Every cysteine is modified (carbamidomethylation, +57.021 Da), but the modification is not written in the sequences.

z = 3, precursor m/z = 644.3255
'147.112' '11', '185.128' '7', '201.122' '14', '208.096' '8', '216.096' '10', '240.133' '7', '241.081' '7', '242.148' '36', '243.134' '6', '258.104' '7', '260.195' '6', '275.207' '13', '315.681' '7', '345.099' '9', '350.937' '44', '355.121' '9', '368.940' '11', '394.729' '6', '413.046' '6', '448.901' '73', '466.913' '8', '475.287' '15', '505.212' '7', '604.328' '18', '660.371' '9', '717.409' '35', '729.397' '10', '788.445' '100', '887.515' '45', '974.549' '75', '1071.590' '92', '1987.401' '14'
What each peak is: [(147.112, "y_1"), (185.128, "AL internal"), (201.122, "LS internal"), (242.148, "b_2"), (243.134, "LE internal"), (275.207, "y_2"), (394.729, "y_7++"), (475.287, "y_4"), (604.328, "y_5"), (717.409, "y_6"), (788.445, "y_7"), (887.515, "y_8"), (974.549, "y_9")]
Rank 1: LQEENDDLSVALEAEKK, probability 99%
Chemical formula: C81H135N21O33; Calculated monoisotopic mass: 1929.9531 Da; Error: +0.8 ppm; Intensity explained: 53%; Neutral mass: 1929.955 Da; Order not fixed by the main ion series: L1-Q2, E3-L8, A14-E15

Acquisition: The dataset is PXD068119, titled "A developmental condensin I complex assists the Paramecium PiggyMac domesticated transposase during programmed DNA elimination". Sample origin: Paramecium tetraurelia. Digestion of the proteins employed trypsin. Note that the instrument was timsTOF Pro 2.